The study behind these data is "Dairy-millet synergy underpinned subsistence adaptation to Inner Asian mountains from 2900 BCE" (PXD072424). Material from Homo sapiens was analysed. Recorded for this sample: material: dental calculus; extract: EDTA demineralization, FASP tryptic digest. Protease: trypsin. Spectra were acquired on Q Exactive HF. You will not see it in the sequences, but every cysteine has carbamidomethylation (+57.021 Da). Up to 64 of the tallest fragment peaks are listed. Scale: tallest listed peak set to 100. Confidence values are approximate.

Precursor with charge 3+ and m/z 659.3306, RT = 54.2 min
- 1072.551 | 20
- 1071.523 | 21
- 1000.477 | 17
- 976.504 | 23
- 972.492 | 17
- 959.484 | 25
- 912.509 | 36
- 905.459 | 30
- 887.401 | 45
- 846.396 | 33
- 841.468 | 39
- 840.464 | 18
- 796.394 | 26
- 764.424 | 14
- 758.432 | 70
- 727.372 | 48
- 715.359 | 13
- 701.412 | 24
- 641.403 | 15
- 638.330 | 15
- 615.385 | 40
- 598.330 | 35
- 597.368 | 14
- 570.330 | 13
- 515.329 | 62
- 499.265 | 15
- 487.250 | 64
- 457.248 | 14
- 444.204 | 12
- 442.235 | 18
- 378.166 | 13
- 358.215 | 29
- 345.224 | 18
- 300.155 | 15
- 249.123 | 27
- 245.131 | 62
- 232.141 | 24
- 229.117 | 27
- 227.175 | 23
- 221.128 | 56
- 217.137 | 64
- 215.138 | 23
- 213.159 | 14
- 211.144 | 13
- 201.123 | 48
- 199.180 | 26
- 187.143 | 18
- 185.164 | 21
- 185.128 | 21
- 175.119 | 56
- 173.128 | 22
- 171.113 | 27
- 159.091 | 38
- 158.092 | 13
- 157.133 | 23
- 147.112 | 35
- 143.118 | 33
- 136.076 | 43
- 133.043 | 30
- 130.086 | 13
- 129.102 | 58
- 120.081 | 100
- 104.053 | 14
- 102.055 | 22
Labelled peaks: imm. M (104.053); imm. C(cam) (133.043); y1-NH3 (158.092); imm. W (159.091); y1 (175.119); y2 (232.141); y3 (345.224); b4 (442.235); b8++ (444.204); b5 (499.265); y5 (515.329); b6 (598.330); y6 (701.412); b7 (727.372); y7 (758.432); y8-CH4SO (841.468); b8 (887.401); y8 (905.459); y9-CH4SO (912.509); y9-NH3 (959.484); a9 (972.492); y9 (976.504); b9 (1000.477); b10 (1071.523); y10-NH3 (1072.551)
Sequences that fit: {"RLGN[Deamidated]GVQ[Deamidated]CLAM[Oxidation]GWGLLGR": "95%"}
Modified residues: deamidation on N4, deamidation on Q7 and oxidation on M11
Chemical formula: C84H138N26O25S2
Calculated monoisotopic mass: 1974.9768 Da
Precursor error: -3.4 ppm
Protein: Neutrophil elastase (ELANE, P08246)
Location: 144-161